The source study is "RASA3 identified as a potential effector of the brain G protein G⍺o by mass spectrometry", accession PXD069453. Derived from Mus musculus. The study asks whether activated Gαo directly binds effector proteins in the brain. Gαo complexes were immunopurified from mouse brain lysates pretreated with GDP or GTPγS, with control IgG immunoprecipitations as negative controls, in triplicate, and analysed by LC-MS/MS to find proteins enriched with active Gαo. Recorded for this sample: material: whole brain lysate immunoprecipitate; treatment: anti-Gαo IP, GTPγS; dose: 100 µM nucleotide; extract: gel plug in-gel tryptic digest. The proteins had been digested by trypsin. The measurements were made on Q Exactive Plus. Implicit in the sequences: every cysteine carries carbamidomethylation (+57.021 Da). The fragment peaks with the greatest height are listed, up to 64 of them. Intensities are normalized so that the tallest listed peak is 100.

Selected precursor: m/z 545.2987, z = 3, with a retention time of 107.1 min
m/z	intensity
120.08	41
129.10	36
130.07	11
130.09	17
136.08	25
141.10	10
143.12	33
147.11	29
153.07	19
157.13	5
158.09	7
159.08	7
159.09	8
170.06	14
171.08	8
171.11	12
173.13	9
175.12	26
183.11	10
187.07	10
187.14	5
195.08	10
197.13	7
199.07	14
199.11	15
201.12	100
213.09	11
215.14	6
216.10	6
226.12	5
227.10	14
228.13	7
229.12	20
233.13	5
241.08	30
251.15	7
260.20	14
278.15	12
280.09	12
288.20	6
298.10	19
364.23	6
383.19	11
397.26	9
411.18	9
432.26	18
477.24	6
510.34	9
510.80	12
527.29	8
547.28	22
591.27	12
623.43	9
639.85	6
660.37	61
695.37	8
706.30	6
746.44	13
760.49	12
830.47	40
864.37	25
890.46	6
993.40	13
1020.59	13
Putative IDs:
- DLQGEAPYHLLHLK (confidence 0.90)
Modified residues: none
Theoretical neutral mass: 1632.8624 Da
Mass error: +7.3 ppm
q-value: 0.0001
Protein's organism: Mus musculus
Measured neutral mass: 1632.874 Da
Residues whose order the peaks leave open: D1-L2, Q3-A6, P7-Y8
Interpreted peaks:
147.11: y1
260.20: y2
397.26: y3
510.34: y4
623.43: y5
760.49: y6
1020.59: y8
510.80: y8^2
229.12: b2
129.10: y1-H2O
130.09: y1-NH3
201.12: a2
364.23: internal HLL
136.08: imm. Y